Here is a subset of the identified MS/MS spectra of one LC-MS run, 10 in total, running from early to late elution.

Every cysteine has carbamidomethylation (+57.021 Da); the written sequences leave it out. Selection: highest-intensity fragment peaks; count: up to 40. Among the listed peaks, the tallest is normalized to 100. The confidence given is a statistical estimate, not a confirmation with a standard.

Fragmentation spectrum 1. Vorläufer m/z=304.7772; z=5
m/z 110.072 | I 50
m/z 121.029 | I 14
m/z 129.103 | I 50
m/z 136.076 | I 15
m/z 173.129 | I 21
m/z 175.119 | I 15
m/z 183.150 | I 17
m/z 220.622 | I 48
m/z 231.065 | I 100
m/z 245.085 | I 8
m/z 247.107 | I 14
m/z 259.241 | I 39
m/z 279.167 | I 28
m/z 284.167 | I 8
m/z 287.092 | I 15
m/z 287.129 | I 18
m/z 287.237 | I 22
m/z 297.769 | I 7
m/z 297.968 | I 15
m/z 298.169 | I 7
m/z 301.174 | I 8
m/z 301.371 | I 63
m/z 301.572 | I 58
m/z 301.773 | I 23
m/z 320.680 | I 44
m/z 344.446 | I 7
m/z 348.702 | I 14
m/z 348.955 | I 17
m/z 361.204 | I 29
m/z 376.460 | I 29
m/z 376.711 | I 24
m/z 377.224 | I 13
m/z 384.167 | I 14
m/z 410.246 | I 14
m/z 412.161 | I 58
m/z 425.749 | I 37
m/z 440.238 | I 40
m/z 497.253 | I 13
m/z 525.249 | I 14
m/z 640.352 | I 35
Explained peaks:
- H immonium, 110.072
- Y immonium, 136.076
- y1, 175.119
- y3(2+), 220.622
- y7(3+), 284.167
- parent-18(5+), 301.174
- parent-17(5+), 301.371
- parent-17(5+) iso1, 301.572
- parent-17(5+) iso2, 301.773
- y5(2+), 320.680
- y6(2+), 377.224
- y10(3+), 410.246
- b3-17, 412.161
- y7(2+), 425.749
- y3, 440.238
- b4-17, 525.249
- y5, 640.352
Candidates:
1. QYHIKPLSLHQR | firm

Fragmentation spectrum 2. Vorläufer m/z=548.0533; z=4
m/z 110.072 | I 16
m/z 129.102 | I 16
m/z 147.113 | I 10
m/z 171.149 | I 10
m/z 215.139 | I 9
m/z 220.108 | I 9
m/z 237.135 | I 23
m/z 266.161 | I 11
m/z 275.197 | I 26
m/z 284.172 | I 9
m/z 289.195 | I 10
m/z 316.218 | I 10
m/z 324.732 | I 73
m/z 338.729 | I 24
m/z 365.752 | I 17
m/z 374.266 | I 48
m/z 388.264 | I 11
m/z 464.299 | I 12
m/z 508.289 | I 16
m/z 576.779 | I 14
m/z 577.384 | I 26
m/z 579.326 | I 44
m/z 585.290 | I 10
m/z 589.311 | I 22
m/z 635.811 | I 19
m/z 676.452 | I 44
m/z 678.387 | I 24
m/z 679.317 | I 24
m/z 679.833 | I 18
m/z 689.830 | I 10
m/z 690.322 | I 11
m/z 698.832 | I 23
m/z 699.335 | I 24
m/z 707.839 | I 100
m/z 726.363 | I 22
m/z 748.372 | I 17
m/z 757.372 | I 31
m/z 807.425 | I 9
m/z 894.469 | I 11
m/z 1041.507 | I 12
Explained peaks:
- H immonium, 110.072
- y1-18, 129.102
- y1, 147.113
- b2, 237.135
- y2-18, 266.161
- y2, 284.172
- b5(2+), 289.195
- b6(2+), 338.729
- b7(2+), 388.264
- b4, 464.299
- y10-17(2+), 576.779
- b5, 577.384
- y10(2+), 585.290
- y5, 589.311
- y11(2+), 635.811
- b6, 676.452
- y13-18(2+), 698.832
- y13-17(2+), 699.335
- y13(2+), 707.839
- y6, 726.363
- y14-18(2+), 748.372
- y14(2+), 757.372
- b17-17(2+), 894.469
- y9, 1041.507
Candidates:
1. VHKVLVVGSTQDSLHGFTHK | firm

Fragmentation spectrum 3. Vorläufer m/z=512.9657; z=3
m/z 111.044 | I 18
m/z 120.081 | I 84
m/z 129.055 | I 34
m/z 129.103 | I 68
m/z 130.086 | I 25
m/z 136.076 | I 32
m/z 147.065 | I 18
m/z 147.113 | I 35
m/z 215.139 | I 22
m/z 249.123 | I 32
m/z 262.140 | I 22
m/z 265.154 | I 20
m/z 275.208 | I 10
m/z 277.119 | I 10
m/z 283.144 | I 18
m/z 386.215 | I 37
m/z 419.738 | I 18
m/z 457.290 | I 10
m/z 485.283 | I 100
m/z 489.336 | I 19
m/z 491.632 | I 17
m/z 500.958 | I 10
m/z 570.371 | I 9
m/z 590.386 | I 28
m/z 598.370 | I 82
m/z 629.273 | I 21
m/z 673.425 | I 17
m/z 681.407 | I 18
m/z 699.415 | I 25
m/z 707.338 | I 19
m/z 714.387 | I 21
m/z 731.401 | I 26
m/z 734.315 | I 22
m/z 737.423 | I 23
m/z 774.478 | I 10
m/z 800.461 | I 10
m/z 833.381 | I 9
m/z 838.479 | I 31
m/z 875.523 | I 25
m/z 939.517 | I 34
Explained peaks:
- y1-18, 129.103
- y1-17, 130.086
- y1, 147.113
- internal-IT, 215.139
- y2, 275.208
- b3, 386.215
- y7(2+), 419.738
- a4, 457.290
- b4, 485.283
- y4, 489.336
- parent-64(3+), 491.632
- a5, 570.371
- y5, 590.386
- b5, 598.370
- y6-64, 673.425
- b6-18, 681.407
- b6, 699.415
- y6, 737.423
- b7, 800.461
- y7, 838.479
- y8-64, 875.523
- y8, 939.517
Candidates:
1. RQTVITTM[Oxidation]TTLKK | firm

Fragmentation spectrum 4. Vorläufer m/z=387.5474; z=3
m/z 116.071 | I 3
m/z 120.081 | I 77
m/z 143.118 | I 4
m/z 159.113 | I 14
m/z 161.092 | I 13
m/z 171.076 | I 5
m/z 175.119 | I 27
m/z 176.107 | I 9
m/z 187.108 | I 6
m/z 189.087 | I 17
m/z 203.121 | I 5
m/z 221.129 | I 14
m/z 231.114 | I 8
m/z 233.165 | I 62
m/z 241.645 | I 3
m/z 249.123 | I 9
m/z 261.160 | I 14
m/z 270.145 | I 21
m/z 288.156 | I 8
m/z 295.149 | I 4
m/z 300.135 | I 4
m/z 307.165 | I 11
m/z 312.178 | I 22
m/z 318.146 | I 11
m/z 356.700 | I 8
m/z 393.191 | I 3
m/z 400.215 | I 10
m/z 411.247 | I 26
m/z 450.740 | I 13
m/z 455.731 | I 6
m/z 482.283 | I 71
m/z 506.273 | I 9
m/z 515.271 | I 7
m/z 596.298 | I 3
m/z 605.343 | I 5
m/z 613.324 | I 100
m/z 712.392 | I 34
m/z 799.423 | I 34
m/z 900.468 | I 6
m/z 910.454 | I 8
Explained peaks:
- F immonium, 120.081
- internal-SV-28, 159.113
- internal-TS-28, 161.092
- internal-TS-18, 171.076
- y1, 175.119
- internal-SV, 187.108
- internal-TS, 189.087
- internal-VM-28, 203.121
- internal-FT-28, 221.129
- internal-VM, 231.114
- a2, 233.165
- y4(2+), 241.645
- internal-FT, 249.123
- b2, 261.160
- internal-TSV-18, 270.145
- internal-TSV, 288.156
- y2-17, 295.149
- y5(2+), 307.165
- y2, 312.178
- internal-SVM, 318.146
- y6(2+), 356.700
- y7(2+), 400.215
- y3, 411.247
- y8(2+), 450.740
- y4, 482.283
- y9-18(2+), 515.271
- y5-17, 596.298
- y5, 613.324
- y6, 712.392
- y7, 799.423
- y8, 900.468
Candidates:
1. LFTSVMAVHR | firm

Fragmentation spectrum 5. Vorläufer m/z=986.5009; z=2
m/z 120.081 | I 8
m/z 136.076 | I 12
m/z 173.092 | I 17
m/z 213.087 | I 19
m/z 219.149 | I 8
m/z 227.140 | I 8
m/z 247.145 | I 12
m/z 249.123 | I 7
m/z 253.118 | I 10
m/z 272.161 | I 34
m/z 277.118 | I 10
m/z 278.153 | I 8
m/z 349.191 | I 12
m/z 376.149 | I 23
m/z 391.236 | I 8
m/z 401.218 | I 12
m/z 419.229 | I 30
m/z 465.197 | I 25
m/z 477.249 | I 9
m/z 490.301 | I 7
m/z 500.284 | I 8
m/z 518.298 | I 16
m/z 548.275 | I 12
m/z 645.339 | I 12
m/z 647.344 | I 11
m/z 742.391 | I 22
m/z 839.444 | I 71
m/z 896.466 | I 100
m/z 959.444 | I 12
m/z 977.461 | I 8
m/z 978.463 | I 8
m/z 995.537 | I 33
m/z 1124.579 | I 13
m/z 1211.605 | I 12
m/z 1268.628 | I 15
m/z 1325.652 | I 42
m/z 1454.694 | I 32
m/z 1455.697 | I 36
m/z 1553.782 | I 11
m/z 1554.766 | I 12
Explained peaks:
- F immonium, 120.081
- b2, 173.092
- internal-VF-28, 219.149
- internal-VF, 247.145
- b3, 272.161
- y2, 278.153
- y3, 349.191
- a4, 391.236
- b4-18, 401.218
- b4, 419.229
- y4, 477.249
- a5, 490.301
- b5-18, 500.284
- b5, 518.298
- y6, 645.339
- b6, 647.344
- y7, 742.391
- y8, 839.444
- y9, 896.466
- b10-18, 959.444
- b10, 977.461
- b10 iso1, 978.463
- y10, 995.537
- y11, 1124.579
- y12, 1211.605
- y13, 1268.628
- y14, 1325.652
- y15, 1454.694
- y15 iso1, 1455.697
Candidates:
1. TAVFVEGGSEVGPPPAQAMK | firm

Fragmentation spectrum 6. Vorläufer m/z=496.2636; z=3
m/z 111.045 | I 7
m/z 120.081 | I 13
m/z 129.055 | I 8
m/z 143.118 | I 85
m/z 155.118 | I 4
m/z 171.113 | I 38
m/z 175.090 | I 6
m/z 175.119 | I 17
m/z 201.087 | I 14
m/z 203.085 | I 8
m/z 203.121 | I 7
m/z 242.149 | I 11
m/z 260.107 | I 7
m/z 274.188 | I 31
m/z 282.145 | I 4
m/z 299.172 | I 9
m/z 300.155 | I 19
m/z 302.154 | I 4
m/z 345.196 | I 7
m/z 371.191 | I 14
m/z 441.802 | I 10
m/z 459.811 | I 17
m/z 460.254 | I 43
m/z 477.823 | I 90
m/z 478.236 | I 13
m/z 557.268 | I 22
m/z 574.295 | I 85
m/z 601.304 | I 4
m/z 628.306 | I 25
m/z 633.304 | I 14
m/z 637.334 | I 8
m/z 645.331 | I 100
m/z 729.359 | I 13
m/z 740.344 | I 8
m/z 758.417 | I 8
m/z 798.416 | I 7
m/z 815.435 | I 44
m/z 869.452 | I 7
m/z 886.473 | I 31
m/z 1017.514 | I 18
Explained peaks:
- a2, 143.118
- b2, 171.113
- internal-MA-28, 175.090
- y1, 175.119
- internal-Q[Deamidated]A, 201.087
- internal-MA, 203.085
- internal-AGL, 242.149
- internal-MAG, 260.107
- y2, 274.188
- b3-18, 282.145
- internal-LAN, 299.172
- b3, 300.155
- internal-AVM, 302.154
- b4, 371.191
- y4, 460.254
- y5-17, 557.268
- y5, 574.295
- b6, 601.304
- y6-17, 628.306
- y6, 645.331
- b8, 729.359
- y7, 758.417
- y8-17, 798.416
- y8, 815.435
- y9-17, 869.452
- y9, 886.473
- y10, 1017.514
Candidates:
1. GLQ[Deamidated]AVMAGLANGEVR | firm

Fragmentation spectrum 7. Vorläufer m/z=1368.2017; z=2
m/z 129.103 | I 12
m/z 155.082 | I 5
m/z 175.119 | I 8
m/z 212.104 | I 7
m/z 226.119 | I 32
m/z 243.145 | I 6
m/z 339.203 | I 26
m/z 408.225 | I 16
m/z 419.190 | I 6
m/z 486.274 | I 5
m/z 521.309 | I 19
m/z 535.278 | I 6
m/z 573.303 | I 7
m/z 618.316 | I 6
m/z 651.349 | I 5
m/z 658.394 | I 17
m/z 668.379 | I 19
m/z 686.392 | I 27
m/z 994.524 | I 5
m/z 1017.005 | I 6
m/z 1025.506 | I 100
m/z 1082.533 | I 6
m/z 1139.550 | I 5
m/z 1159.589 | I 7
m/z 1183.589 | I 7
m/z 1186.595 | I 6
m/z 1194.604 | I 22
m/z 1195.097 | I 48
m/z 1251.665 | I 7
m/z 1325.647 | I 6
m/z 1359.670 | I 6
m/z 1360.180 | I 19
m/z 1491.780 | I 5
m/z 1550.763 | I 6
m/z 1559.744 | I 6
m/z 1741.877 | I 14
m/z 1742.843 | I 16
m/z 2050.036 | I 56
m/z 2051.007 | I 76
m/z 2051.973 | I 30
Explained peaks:
- y1, 175.119
- internal-PN, 212.104
- internal-PQ, 226.119
- internal-LPQ, 339.203
- y3, 419.190
- b5, 573.303
- y5, 618.316
- a6, 658.394
- b6-18, 668.379
- b6, 686.392
- b9, 994.524
- y17-17(2+), 1017.005
- y17(2+), 1025.506
- y9, 1159.589
- y20(2+), 1194.604
- y20(2+) iso1, 1195.097
- parent-17(2+), 1359.670
- parent-17(2+) iso1, 1360.180
- y14, 1741.877
- y17, 2050.036
Candidates:
1. FSLPQLPPNPLEQDLWNQAKEDR | good

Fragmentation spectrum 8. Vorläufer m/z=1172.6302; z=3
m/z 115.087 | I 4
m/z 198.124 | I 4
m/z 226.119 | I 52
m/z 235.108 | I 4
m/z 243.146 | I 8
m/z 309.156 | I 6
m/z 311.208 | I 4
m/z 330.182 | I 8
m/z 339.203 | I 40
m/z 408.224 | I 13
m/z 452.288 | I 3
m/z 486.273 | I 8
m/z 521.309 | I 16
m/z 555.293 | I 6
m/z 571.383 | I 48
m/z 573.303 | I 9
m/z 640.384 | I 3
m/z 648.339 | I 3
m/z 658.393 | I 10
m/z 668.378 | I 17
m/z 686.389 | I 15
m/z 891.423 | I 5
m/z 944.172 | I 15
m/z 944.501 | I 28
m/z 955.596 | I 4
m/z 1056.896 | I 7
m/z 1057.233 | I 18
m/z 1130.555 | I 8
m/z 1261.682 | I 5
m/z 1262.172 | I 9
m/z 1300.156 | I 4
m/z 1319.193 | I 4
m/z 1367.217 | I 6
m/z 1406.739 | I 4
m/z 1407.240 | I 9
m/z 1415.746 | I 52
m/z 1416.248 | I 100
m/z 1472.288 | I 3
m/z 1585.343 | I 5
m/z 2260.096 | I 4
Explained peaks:
- b2, 235.108
- internal-PPN, 309.156
- b3-18, 330.182
- internal-LPQ, 339.203
- internal-LPQL, 452.288
- b5-18, 555.293
- y5, 571.383
- b5, 573.303
- internal-PPNPLE, 648.339
- a6, 658.393
- b6-18, 668.378
- b6, 686.389
- y8, 955.596
- y27(3+), 1056.896
- y27(3+) iso1, 1057.233
- y23(2+), 1367.217
- b24-18(2+), 1406.739
- b24-18(2+) iso1, 1407.240
- b24(2+), 1415.746
- b24(2+) iso1, 1416.248
- y25(2+), 1472.288
Candidates:
1. FSLPQLPPNPLEQDLWNQAKEDRIDPLTLK | good

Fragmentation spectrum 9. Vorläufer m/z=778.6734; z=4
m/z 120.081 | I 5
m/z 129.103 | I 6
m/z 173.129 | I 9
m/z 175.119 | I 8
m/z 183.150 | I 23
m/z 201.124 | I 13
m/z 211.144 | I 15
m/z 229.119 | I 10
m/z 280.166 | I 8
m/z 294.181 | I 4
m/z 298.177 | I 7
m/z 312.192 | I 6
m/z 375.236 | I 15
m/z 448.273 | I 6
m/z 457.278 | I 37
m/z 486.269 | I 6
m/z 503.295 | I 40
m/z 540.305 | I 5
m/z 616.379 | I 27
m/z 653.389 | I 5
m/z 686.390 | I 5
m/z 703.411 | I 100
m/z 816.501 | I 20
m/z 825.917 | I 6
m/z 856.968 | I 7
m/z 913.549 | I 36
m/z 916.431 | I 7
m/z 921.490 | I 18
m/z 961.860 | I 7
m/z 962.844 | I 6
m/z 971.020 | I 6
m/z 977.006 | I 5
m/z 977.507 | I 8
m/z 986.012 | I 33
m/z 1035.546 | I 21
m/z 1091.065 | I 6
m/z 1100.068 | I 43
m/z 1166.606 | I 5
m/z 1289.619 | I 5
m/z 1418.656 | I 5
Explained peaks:
- y1, 175.119
- internal-PL-28, 183.150
- a2, 201.124
- internal-PL, 211.144
- b2, 229.119
- internal-PLT-18, 294.181
- a3, 298.177
- internal-PLT, 312.192
- y3, 375.236
- y8-18(2+), 448.273
- y8(2+), 457.278
- y4-17, 486.269
- y4, 503.295
- b5, 540.305
- y5, 616.379
- b6, 653.389
- y6-17, 686.390
- y6, 703.411
- y7, 816.501
- y8, 913.549
- y25(3+), 961.860
- b17(2+), 971.020
- b18(2+), 1035.546
- b19-18(2+), 1091.065
- b19(2+), 1100.068
Candidates:
1. IDPLTLKEMLESIRETAEEPLSIQSLR | good

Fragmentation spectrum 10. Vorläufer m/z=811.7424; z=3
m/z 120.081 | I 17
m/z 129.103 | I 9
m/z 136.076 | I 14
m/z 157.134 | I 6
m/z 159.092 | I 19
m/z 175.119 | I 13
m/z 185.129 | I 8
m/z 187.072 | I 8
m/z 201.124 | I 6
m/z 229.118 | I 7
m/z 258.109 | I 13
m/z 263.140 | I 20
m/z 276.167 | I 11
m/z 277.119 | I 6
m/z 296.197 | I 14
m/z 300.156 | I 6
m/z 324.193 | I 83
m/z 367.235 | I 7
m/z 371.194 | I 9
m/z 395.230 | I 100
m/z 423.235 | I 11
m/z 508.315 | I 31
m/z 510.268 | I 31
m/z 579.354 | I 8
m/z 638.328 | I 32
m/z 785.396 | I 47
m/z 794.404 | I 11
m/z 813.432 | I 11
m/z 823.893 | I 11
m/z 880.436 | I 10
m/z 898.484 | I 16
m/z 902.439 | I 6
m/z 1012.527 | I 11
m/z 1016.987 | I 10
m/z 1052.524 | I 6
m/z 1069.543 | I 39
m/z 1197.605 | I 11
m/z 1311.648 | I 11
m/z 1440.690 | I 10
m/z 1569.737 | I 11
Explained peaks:
- F immonium, 120.081
- internal-IA-28, 157.134
- y1, 175.119
- internal-IA, 185.129
- internal-AD, 187.072
- internal-VE-28, 201.124
- internal-VE, 229.118
- internal-ADA, 258.109
- y2, 276.167
- a3, 296.197
- internal-LAD, 300.156
- b3, 324.193
- a4, 367.235
- internal-ALAD, 371.194
- b4, 395.230
- y3, 423.235
- b5, 508.315
- y4, 510.268
- b6, 579.354
- y5, 638.328
- y6, 785.396
- y7, 898.484
- y8, 1012.527
- y9-17, 1052.524
- y9, 1069.543
- y10, 1197.605
- y11, 1311.648
- y12, 1440.690
- y13, 1569.737
Candidates:
1. [Gln->pyro-Glu]-QVIALADAVEENQGNLFQSFTR | firm

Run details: Derived from Homo sapiens. The protein sample was treated with trypsin for digestion. Fragmentation was done with HCD.